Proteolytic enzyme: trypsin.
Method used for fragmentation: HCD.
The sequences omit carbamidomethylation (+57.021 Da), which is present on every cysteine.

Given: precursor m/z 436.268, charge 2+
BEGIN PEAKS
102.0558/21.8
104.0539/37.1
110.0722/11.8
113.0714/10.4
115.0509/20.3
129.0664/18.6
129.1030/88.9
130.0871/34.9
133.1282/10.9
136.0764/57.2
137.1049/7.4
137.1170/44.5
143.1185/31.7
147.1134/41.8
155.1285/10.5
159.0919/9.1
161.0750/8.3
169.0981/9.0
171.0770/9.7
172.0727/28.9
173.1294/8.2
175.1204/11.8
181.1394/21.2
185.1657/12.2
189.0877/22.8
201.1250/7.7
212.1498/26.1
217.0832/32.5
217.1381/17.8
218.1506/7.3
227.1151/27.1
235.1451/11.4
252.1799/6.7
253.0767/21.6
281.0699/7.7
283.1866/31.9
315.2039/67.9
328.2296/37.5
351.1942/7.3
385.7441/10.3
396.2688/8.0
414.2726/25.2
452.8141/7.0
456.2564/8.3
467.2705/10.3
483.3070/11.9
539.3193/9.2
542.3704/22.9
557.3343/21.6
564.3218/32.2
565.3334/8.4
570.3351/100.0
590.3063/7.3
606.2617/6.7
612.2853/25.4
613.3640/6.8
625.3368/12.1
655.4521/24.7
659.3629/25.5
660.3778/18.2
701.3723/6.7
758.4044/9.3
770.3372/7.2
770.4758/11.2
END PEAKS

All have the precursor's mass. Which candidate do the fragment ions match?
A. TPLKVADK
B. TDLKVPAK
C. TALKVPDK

Choice B, TDLKVPAK.

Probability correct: 99%
Ion assignments: 129.10 is y_1-H2O, 130.09 is y_1-NH3, 147.11 is y_1, 189.09 is a_2, 201.13 is y_2-NH3, 217.08 is b_2, 218.15 is y_2, 315.20 is y_3, 328.23 is y_6(2+), 385.74 is y_7(2+), 414.27 is y_4, 539.32 is b_5-H2O, 542.37 is y_5, 557.33 is b_5, 655.45 is y_6, 770.48 is y_7